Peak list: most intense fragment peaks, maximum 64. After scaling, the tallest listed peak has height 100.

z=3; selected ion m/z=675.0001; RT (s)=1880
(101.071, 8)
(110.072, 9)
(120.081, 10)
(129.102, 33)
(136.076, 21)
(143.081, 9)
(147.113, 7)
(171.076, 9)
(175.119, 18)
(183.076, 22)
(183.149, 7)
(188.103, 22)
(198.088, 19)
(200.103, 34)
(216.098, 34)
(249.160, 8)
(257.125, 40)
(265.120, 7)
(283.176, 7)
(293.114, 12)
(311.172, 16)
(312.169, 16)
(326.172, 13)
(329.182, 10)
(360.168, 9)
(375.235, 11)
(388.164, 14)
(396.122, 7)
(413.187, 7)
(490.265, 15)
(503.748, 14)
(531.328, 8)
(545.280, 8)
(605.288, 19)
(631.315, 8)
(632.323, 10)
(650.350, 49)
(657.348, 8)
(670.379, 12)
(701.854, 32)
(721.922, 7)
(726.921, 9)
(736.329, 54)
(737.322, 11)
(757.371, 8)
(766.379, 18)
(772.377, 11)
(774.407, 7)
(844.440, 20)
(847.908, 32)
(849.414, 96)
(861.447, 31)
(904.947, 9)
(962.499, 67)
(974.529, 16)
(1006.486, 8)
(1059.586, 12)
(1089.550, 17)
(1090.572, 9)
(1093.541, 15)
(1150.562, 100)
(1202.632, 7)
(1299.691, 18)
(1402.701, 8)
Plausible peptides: {"NTIYECPLDLSQDKIDR": "99%"}
Formula: C86H139N23O31S
Backbone bonds with an ion: 12 of 16
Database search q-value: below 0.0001
Source protein: CTP synthase (pyrG, B2ULX0)
Protein's organism: Akkermansia muciniphila
Order not fixed by the main ion series: N1-T2, Q12-D13, K14-D16
Fragment annotation: {"175.119": "y(1) +R", "531.328": "y(4) +KID", "774.407": "y(6) +QD", "861.447": "y(7) +S", "974.529": "y(8) +L", "1089.550": "y(9) +D", "545.280": "y(9)(2+)", "1202.632": "y(10) +L", "1299.691": "y(11) +P", "650.350": "y(11)(2+)", "1402.701": "y(12) +C", "701.854": "y(12)(2+)", "766.379": "y(13)(2+) +E", "847.908": "y(14)(2+) +Y", "216.098": "b(2) +NT", "329.182": "b(3) +I", "198.088": "b(2)-H2O", "311.172": "b(3)-H2O", "188.103": "a(2)", "326.172": "PLD internal", "396.122": "YEC internal", "101.071": "imm(Q)", "136.076": "imm(Y)"}

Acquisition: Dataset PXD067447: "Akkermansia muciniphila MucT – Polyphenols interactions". This sample is of Akkermansia muciniphila ATCC BAA-835 origin. Recorded for this sample: strain: MucT (ATCC BAA-835); material: cells; medium: basal medium; treatment: vehicle control; time: 12 h. Enzymatic digestion was performed using trypsin. Precursors were fragmented using HCD; instrument: Orbitrap Exploris 480.